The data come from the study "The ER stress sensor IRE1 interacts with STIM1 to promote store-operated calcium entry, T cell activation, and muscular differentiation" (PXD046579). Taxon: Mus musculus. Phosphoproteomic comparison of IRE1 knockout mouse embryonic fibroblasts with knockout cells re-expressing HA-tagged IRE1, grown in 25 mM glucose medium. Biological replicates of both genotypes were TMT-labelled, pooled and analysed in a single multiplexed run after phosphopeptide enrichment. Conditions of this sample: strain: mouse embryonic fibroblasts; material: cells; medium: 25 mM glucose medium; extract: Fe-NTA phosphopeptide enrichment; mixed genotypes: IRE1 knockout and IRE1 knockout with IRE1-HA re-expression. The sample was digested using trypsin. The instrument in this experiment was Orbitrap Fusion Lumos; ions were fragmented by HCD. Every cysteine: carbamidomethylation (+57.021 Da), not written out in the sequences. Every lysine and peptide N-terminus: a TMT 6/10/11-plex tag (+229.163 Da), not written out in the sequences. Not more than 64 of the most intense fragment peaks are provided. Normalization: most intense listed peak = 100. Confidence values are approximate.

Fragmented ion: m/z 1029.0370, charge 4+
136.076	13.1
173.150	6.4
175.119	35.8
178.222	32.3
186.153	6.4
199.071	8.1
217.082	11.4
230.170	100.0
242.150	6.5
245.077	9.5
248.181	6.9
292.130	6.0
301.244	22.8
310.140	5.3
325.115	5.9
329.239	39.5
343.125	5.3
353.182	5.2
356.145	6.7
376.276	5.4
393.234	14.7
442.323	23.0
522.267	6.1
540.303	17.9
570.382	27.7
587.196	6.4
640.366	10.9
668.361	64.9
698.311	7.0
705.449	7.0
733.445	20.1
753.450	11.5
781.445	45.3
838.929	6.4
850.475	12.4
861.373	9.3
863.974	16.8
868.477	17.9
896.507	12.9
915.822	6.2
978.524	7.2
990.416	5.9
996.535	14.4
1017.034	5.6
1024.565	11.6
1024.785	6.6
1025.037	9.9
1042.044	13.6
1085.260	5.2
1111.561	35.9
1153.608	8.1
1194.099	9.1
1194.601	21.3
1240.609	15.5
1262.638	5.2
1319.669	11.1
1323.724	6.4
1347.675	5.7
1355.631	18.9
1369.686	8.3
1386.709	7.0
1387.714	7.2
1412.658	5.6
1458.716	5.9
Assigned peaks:
175.119,y1 +R
698.311,y6
861.373,y7 +Y
990.416,y8 +E
1347.675,y9 +K
1194.099,y19²⁺
329.239,b1 +V
442.323,b2 +L
570.382,b3 +Q
733.445,b4 +Y
896.507,b5 +Y
1024.565,b6 +Q
1153.608,b7 +E
1369.686,b9 +SE
863.974,b10²⁺ +K
1458.716,y10-NH3
301.244,a1
705.449,a4
1024.785,precursor-NH3⁴⁺
356.145,PEE internal
136.076,immonium Y
230.170,whole tag
1025.037,precursor-NH3⁴⁺ iso1
1194.601,y19²⁺ iso1
Interpretation: VLQYYQESEKPEELGSVTVQKEYSSSFDR - 0.99
PTMs: only the fixed ones; Chemical formula: C175[13C]12H289N40[15N]3O60; Calculated monoisotopic mass: 4112.1199 Da; Precursor error: -0.2 ppm; Matched intensity: 46%; Bonds covered: 14 of 28; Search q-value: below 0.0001; Protein: Mitochondrial carrier homolog 2 (Mtch2, Q791V5)